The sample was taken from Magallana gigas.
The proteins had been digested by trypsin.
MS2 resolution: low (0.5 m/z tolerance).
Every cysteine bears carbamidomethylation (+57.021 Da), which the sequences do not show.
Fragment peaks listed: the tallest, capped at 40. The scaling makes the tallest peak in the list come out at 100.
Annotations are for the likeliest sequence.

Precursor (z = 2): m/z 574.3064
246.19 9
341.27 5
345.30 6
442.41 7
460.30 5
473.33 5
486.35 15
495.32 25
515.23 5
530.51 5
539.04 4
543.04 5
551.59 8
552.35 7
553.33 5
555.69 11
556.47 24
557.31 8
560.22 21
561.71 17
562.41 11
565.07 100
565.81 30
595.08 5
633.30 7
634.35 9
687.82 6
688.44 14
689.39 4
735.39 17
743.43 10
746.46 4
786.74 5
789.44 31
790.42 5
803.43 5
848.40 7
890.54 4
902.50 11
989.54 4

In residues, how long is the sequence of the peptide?
Number of residues: 11.

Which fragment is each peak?
345.30: y3
473.33: y4
560.22: y5
688.44: y6
789.44: y7
989.54: y9
495.32: y9(2+)
460.30: b5
803.43: b8
486.35: y9-H2O(2+)
341.27: b4-H2O
442.41: b5-H2O
246.19: b3 or y2
902.50: y8 or b9
565.07: prec-H2O(2+)
689.39: y6 isotope
790.42: y7 isotope

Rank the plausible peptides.
SASLTQSQVAR
How sure: confident, 99%
Runners-up: none close

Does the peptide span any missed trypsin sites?
Missed sites: 0.

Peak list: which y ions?
y3, y4, y5, y6, y7 and y9.